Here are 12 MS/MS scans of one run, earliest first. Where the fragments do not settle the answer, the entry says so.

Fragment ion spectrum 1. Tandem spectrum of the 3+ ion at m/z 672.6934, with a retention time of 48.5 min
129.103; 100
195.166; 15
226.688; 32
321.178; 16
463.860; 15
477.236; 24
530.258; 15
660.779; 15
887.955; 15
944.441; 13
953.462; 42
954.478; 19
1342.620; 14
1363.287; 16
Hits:
1. KITAFLSSSKPYTEAASSK | 60%
Matched peaks:
mz,ion
129.103,y1-H2O
321.178,y3
477.236,y9 2+
887.955,y17 2+
953.462,y9

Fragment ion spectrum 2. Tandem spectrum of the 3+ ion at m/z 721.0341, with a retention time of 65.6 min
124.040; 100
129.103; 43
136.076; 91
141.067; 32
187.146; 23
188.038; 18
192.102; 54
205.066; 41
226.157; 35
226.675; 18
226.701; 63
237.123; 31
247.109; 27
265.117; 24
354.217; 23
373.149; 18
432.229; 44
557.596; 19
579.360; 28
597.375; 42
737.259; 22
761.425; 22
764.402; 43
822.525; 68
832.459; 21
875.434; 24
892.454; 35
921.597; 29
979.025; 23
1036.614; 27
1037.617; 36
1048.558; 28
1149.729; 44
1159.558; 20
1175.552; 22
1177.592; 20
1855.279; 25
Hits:
1. GM(ox)SADYEEILDVPKPQKPK | 90%
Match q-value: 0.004
Matched peaks:
mz,ion
129.103,y1-H2O
136.076,immonium Y
141.067,b2-CH4SO
205.066,b2
226.157,y2-H2O
354.217,internal-KPQ
597.375,y5
822.525,y7
921.597,y8
979.025,y17 2+
1036.614,y9

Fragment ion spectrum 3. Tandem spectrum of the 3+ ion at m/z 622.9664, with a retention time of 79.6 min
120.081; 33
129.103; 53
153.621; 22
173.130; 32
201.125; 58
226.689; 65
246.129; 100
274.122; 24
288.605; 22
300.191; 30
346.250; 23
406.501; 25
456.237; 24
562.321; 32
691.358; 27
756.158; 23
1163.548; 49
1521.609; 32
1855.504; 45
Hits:
1. C(cam)LSLVMDDEIESEAKK | 90%
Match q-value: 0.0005
Matched peaks:
mz,ion
129.103,y1-H2O
246.129,a2
274.122,b2
300.191,internal-SLV
346.250,y3
456.237,b4-H2O
562.321,y5
691.358,y6
1163.548,y10

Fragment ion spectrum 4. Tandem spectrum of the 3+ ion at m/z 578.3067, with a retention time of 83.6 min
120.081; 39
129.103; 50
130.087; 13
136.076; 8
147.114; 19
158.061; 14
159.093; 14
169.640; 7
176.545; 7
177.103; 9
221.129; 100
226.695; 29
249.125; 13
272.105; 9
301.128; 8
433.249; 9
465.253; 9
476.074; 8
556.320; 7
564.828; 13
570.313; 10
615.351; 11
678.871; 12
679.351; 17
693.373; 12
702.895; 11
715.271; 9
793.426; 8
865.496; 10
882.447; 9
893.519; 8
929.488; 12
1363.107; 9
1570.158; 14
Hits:
1. TFQNSLIHLGLNTM(ox)K | 90%
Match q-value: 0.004
Matched peaks:
mz,ion
120.081,immonium F
129.103,y1-H2O
130.087,y1-NH3
147.114,y1
221.129,a2
249.125,b2
433.249,y8-CH4SO 2+
465.253,y8 2+
615.351,y6-CH4SO
678.871,y12 2+
679.351,y6
865.496,y8-CH4SO
929.488,y8

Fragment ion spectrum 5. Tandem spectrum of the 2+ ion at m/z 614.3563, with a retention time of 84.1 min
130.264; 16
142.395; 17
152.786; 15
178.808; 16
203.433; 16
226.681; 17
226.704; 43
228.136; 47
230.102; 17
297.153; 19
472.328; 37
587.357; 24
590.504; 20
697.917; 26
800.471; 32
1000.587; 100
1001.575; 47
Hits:
1. VQSLNVDAIIR | 90%
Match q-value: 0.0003
Matched peaks:
mz,ion
228.136,b2
472.328,y4
587.357,y5
800.471,y7
1000.587,y9

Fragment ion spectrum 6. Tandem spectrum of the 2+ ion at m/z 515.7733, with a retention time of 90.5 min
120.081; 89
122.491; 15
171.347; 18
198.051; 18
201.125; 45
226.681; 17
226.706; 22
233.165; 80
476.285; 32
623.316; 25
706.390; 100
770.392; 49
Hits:
1. FIFM(ox)LSTR | 90%
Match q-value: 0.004
Matched peaks:
mz,ion
120.081,immonium F
201.125,internal-LS
233.165,a2
476.285,y4
623.316,y5
706.390,y6-CH4SO
770.392,y6

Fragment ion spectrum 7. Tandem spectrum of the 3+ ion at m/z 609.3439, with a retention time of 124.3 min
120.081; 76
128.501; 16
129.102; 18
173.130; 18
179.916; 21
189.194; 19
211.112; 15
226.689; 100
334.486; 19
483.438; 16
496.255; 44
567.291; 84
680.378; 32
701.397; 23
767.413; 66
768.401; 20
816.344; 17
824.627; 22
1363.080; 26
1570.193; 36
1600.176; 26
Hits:
1. KSLALLGQTFSLASSFR | 90%
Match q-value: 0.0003
Matched peaks:
mz,ion
120.081,immonium F
496.255,y4
567.291,y5
680.378,y6
767.413,y7

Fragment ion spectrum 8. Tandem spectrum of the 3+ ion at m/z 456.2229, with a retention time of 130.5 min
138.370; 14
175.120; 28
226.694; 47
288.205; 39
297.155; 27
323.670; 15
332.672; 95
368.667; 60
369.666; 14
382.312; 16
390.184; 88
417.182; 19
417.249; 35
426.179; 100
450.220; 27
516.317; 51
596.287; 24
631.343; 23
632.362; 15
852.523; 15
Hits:
1. QC(cam)EGYRGVEIR | 65%
Matched peaks:
mz,ion
175.120,y1
288.205,y2
417.249,y3
426.179,b7 2+
450.220,prec-H2O 3+
516.317,y4

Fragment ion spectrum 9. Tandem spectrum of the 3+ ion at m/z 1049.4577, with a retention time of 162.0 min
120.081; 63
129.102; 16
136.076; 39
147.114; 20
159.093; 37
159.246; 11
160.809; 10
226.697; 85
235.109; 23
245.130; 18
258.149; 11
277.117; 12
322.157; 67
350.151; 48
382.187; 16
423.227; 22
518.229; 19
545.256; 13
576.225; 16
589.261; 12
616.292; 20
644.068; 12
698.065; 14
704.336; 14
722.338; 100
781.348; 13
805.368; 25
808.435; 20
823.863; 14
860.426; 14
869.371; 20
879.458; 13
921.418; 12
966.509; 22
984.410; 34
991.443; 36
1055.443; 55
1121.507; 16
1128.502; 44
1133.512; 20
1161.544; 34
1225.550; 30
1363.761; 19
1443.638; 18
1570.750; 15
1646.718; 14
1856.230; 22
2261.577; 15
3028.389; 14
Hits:
1. WYYPFHYAPFASDFEGIADM(ox)PSDFEK | 90%
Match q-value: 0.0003
Matched peaks:
mz,ion
120.081,immonium F
129.102,y1-H2O
136.076,immonium Y
147.114,y1
159.093,immonium W
235.109,internal-YA
245.130,internal-PF
258.149,y2-H2O
277.117,internal-FE
322.157,a2
350.151,b2
382.187,internal-PFH
423.227,y3
518.229,internal-PFASD
545.256,internal-YPFH
616.292,internal-PFHYA
704.336,y6-H2O
722.338,y6
869.371,y7
984.410,y8
991.443,y9-CH4SO
1055.443,y9
1128.502,b8
1161.544,y11-CH4SO
1225.550,b9
1443.638,b11

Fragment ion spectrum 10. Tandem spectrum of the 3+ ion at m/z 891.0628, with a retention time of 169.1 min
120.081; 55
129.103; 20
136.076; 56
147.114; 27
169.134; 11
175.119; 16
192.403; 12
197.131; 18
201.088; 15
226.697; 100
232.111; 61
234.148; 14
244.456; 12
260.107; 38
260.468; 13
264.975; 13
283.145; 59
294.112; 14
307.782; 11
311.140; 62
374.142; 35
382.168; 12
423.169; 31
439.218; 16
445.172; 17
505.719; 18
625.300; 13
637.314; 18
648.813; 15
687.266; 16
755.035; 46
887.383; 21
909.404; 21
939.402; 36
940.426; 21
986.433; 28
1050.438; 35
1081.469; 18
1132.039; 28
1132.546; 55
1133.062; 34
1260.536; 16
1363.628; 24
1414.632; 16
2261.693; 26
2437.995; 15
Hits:
1. C(cam)VYITPM(ox)EALAEQVYM(ox)DWYEK | 90%
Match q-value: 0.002
Matched peaks:
mz,ion
129.103,y1-H2O
136.076,immonium Y
147.114,y1
232.111,a2
260.107,b2
374.142,internal-PM(ox)E
423.169,b3
439.218,y3
625.300,y4
637.314,b5
887.383,y14-NH3 2+
986.433,y7-CH4SO
1050.438,y7
1081.469,b9
1260.536,y9-NH3

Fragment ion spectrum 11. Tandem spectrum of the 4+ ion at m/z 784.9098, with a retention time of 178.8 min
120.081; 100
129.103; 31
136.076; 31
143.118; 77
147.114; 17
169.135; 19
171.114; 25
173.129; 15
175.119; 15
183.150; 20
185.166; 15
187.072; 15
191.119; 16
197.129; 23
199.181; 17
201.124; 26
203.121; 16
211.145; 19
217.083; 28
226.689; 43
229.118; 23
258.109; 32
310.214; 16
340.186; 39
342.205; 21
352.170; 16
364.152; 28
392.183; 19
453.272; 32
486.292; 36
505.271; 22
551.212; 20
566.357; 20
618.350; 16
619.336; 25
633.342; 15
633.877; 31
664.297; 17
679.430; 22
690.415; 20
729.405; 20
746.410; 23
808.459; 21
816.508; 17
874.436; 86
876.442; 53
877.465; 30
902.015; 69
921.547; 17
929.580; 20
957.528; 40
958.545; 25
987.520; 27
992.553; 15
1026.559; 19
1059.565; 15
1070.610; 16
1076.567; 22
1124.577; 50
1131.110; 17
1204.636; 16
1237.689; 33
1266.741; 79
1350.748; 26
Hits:
1. GISEFIVMAADAEPLEIILHLPLLC(cam)EDK | 90%
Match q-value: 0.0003
Matched peaks:
mz,ion
120.081,immonium F
129.103,y1-H2O
143.118,a2
147.114,y1
171.114,b2
258.109,internal-AAD
340.186,internal-EPL
364.152,internal-SEF
453.272,internal-PLEI
551.212,y4
566.357,internal-PLEII
619.336,y10 2+
664.297,y5
746.410,b7
874.436,y7
902.015,y15 2+
957.528,y16-H2O 2+
987.520,y8
1059.565,y18 2+
1124.577,y9
1350.748,y11

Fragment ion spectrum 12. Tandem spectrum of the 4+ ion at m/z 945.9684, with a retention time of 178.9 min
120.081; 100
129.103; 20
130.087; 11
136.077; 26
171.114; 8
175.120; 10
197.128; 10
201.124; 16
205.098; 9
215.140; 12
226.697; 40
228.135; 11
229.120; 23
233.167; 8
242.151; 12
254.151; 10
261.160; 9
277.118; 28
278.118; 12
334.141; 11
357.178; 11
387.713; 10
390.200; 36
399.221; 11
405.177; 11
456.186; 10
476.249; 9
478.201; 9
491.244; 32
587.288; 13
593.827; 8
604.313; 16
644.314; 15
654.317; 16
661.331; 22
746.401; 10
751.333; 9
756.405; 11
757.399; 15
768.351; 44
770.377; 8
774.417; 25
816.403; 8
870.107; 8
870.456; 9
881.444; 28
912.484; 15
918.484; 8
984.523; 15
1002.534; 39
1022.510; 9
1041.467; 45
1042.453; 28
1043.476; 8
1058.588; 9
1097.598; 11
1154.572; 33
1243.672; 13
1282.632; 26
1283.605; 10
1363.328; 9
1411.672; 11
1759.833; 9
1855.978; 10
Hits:
1. QGASFIGILDIAGFEIFELNSFEQLC(cam)INYTNEK | 90%
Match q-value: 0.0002
Matched peaks:
mz,ion
120.081,immonium F
129.103,y1-H2O
130.087,y1-NH3
136.077,immonium Y
171.114,internal-IG
201.124,internal-LD-CO
205.098,internal-GF
228.135,internal-LN
229.120,internal-LD
233.167,internal-FI-CO
242.151,internal-QL
261.160,internal-FI
277.118,internal-FE
334.141,internal-GFE
357.178,internal-ELN
390.200,y3
405.177,internal-FEQ
491.244,y4
587.288,b6-NH3
604.313,b6
644.314,b7-NH3
654.317,y5
661.331,b7
751.333,y6-NH3
756.405,b8-H2O
757.399,b8-NH3
768.351,y6
774.417,b8
870.456,b9-NH3
881.444,y7
984.523,b10-H2O
1002.534,b10
1041.467,y8
1097.598,b11-H2O
1154.572,y9
1243.672,b13
1282.632,y10
1411.672,y11
1759.833,y14

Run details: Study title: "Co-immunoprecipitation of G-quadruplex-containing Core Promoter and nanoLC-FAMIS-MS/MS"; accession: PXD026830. The sample analysed here came from Homo sapiens. The study asks how G-quadruplex structures in core promoter DNA influence transcription by identifying nuclear proteins that bind a biotin-labeled G4-forming core promoter DNA. Pull-downs with HEK293T nuclear extract were done with or without the G4-stabilizing ligand TMPyP4 (20 µM). The sample: strain: HEK293T; material: nuclear extract; extract: pull-down with biotinylated G4-containing core promoter DNA; treatment: TMPyP4; dose: 20 µM. Protein cleavage by trypsin. The fragmentation method was HCD, and the measurements were made on Orbitrap Exploris 480.